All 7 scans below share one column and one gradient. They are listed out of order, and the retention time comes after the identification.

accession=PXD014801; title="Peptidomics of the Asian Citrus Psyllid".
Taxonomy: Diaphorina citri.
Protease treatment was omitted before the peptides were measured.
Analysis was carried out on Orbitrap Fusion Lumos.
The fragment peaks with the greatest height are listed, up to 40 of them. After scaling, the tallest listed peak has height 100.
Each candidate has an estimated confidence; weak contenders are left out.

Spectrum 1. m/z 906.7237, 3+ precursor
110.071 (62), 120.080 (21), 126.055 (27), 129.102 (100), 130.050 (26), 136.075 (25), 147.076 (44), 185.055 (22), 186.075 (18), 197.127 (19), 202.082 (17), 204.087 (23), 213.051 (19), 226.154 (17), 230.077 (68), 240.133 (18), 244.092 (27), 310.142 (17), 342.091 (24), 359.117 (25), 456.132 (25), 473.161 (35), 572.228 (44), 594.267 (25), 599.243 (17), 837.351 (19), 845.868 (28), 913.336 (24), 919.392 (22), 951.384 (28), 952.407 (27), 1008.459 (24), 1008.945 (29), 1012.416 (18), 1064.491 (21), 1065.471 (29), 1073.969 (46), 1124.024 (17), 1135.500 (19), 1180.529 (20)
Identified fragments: y1 +Q at 147.08, y2 +Y at 310.14, y4 +HF at 594.27, y6 +EN at 837.35, y7 +N at 951.38, y8 +L at 1064.49, y9 +A at 1135.50, y16++ at 1008.46, y17++ +M at 1073.97, y19++ +NV at 1180.53, b2 +DN at 230.08, b3 +E at 359.12, b4 +N at 473.16, b5 +V at 572.23, y1-NH3 at 130.05, y17-NH3++ at 1065.47, b2-NH3 at 213.05, b3-NH3 at 342.09, b4-NH3 at 456.13, a2 at 202.08, internal NE at 244.09, Imm-H at 110.07, Imm-F at 120.08, Imm-Y at 136.08
First choice: DNENVMSYMREDVALNENHFYQ
Match confidence: 99%
RT (min): 40.6

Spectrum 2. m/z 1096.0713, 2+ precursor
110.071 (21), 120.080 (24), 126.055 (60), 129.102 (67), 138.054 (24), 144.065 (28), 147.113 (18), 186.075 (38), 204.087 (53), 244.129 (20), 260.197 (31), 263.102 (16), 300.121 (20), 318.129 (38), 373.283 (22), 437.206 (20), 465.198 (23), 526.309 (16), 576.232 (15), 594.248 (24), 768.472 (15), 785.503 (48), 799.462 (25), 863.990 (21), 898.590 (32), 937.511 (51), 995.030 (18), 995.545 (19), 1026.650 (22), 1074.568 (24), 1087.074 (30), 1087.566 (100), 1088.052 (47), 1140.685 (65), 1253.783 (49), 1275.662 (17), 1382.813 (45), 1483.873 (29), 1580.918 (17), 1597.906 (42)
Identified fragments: y1 +K at 147.11, y2 +L at 260.20, y3 +L at 373.28, y6 +RQQ at 785.50, y7 +I at 898.59, y8 +Q at 1026.65, y9 +N at 1140.69, y10 +L at 1253.78, y11 +E at 1382.81, y12 +T at 1483.87, y13 +N at 1597.91, y13++ at 799.46, y14++ +E at 863.99, y15++ +F at 937.51, y16++ +D at 995.03, b3 +TTD at 318.13, b4 +F at 465.20, b5 +E at 594.25, y1-H2O at 129.10, y6-NH3 at 768.47, b3-H2O at 300.12, b5-H2O at 576.23, a4 at 437.21, prec-H2O++ at 1087.07, prec-NH3++ at 1087.57, internal DF at 263.10, internal QIRQ at 526.31, Imm-F at 120.08
First choice: TTDFENTELNQIRQQLLK
Match confidence: 99%
RT (min): 42.8

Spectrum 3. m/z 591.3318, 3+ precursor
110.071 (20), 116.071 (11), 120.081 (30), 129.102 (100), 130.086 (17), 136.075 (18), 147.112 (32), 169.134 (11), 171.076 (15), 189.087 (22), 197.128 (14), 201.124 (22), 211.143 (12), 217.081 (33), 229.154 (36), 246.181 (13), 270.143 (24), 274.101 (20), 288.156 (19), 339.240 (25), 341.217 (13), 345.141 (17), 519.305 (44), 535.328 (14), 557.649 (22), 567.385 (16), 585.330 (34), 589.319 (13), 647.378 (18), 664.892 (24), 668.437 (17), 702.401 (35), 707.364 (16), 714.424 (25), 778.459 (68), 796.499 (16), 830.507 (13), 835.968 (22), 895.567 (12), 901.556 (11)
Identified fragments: y1 +K at 147.11, y2 +V at 246.18, y5 +DDL at 589.32, y6 +I at 702.40, y12++ at 664.89, y13++ +V at 714.42, y15++ +GA at 778.46, y15+++ at 519.31, y16++ +D at 835.97, y16+++ at 557.65, b2 +TD at 217.08, b3 +G at 274.10, b4 +A at 345.14, b14++ at 707.36, y1-H2O at 129.10, y1-NH3 at 130.09, y2-NH3 at 229.15, a2 at 189.09, prec-H2O+++ at 585.33
First choice: TDGAVKEGLAKIDDLVK
Match confidence: 99%
RT (min): 37.3

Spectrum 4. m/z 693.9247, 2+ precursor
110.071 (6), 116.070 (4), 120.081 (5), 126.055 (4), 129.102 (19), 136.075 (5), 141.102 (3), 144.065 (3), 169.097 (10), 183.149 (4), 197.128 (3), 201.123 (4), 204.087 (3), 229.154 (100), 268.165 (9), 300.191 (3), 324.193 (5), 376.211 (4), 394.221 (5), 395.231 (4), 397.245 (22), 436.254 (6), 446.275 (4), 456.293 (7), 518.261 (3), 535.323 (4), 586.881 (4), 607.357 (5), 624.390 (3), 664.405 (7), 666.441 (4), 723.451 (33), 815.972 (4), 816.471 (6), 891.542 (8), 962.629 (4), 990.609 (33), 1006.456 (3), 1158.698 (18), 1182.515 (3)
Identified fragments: y2 +PI at 229.15, y3 +A at 300.19, y4 +P at 397.25, y7 +PAV at 664.41, b5 at 456.29, b8 +PAV at 723.45, b10 +PA at 891.54, b10++ at 446.28, b11 +V at 990.61, b13 +PA at 1158.70, b2-NH3 at 169.10, b7-NH3 at 607.36, internal VP at 197.13, internal PAV at 268.17, internal PAVPA at 436.25, internal PAVPAV at 535.32
First choice: GKKAAPAVPAVPAPI
Match confidence: 99%
RT (min): 33.3

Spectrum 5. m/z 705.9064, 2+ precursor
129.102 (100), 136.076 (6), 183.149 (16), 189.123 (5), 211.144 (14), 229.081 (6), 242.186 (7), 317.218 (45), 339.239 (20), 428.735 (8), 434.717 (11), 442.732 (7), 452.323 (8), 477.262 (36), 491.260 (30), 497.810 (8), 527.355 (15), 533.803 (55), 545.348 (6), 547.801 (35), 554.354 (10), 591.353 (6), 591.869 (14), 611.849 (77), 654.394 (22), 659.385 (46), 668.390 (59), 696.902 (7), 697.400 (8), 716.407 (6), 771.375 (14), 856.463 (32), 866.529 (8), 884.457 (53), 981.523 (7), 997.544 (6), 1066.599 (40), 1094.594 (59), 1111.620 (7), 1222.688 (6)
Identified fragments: y2 +LG at 189.12, y3 +K at 317.22, y5 +PI at 527.36, y11++ at 591.87, b2 +[Acetyl]-AD at 229.08, b7 at 771.38, b8 +I at 884.46, b8++ at 442.73, b9++ +P at 491.26, b10 +I at 1094.59, b10++ at 547.80, b11 +K at 1222.69, b11++ at 611.85, b12++ +L at 668.39, b12-H2O++ at 659.39, a8 at 856.46, a10 at 1066.60, prec-H2O++ at 696.90, prec-NH3++ at 697.40, internal IP-CO at 183.15, internal IP at 211.14, internal IK at 242.19, internal PIK at 339.24, internal IPIK at 452.32
First choice: [Acetyl]-ADSGKRNIPIKLG
Match confidence: 99%
RT (min): 29.3

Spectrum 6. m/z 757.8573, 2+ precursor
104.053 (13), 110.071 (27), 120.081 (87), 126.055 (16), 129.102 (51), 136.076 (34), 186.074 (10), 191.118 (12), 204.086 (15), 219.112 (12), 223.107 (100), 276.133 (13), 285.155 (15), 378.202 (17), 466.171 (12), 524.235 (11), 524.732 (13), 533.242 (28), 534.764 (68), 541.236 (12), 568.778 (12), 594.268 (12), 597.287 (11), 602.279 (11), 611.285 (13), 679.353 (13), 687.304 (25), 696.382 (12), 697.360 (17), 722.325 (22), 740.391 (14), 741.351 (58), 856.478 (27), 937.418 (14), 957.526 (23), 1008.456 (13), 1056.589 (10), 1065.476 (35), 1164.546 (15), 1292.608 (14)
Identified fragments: y2 +FG at 223.11, b4 at 466.17, b5 +K at 594.27, b7 +GA at 722.33, b9 +SQ at 937.42, b10 +A at 1008.46, b11 +G at 1065.48, b11++ at 533.24, b12 +V at 1164.55, b13++ +G at 611.29, b14 +A at 1292.61, y3-H2O at 276.13, b11-H2O++ at 524.24, b11-NH3++ at 524.73, b13-H2O++ at 602.28, internal AF-CO at 191.12, internal AF at 219.11, internal AGVG at 285.16, Imm-M at 104.05, Imm-F at 120.08, Imm-Y at 136.08
First choice: MGYNKGASQAGVGAFG
Match confidence: 99%
RT (min): 27.4

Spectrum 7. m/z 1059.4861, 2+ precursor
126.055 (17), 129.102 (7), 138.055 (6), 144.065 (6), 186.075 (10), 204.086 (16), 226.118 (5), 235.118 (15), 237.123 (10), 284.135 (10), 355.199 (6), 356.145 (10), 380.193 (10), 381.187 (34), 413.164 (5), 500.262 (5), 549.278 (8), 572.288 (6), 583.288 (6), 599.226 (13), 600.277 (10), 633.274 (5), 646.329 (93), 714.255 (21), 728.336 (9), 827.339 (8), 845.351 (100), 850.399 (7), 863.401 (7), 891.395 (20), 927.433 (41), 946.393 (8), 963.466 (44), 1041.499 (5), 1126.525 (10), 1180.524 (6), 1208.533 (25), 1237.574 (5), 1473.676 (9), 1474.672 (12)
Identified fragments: y2 +HQ at 284.14, y3 +P at 381.19, y5 +PA at 549.28, y6 +P at 646.33, y9 +PGY at 963.47, y10 +Y at 1126.53, y13 +GYQ at 1474.67, y15++ +PQ at 850.40, y17++ +PG at 927.43, a2 at 237.12, internal PQ at 226.12, internal PH at 235.12, internal PGPQ at 380.19, internal PPAPH at 500.26, internal PGYPPA at 583.29, internal PGPQGY at 600.28
First choice: TYPGPQGYQYPGYPPAPHQ
Match confidence: 99%
RT (min): 29.2